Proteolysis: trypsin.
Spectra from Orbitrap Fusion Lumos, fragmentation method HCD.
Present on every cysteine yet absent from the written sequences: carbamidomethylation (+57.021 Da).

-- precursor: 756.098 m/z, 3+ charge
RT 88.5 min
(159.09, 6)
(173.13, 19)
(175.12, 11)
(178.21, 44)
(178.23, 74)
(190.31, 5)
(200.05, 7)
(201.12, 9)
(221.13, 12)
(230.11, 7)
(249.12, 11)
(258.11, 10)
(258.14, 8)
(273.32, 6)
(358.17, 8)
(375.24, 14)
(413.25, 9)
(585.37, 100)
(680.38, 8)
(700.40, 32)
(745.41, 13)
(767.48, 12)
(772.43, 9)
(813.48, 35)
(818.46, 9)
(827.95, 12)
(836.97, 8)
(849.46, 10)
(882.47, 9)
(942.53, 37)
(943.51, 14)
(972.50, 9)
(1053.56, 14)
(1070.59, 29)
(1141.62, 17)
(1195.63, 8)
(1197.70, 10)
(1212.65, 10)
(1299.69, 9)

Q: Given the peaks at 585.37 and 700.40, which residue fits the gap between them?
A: The residue matching the gap of 115.03 is aspartate (D), residue mass 115.03.

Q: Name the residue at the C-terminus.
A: That is arginine (R).

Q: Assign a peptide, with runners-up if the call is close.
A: AVK(gg)ILQSLSAAQELDPLTVR (prob. 99%)

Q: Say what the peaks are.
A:
  173.13 int SL-CO
  175.12 y1
  201.12 int SL
  230.11 int SAA
  258.11 int QE
  358.17 int SAAQ
  375.24 y3
  413.25 b3
  585.37 y5
  700.40 y6
  767.48 b6
  813.48 y7
  942.53 y8
  1053.56 y9-NH3
  1070.59 y9
  1141.62 y10
  1195.63 y11-NH3
  1212.65 y11
  1299.69 y12

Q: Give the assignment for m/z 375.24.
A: Assignment for m/z 375.24: y3, i.e. the last 3 residues (TVR), charge 1+.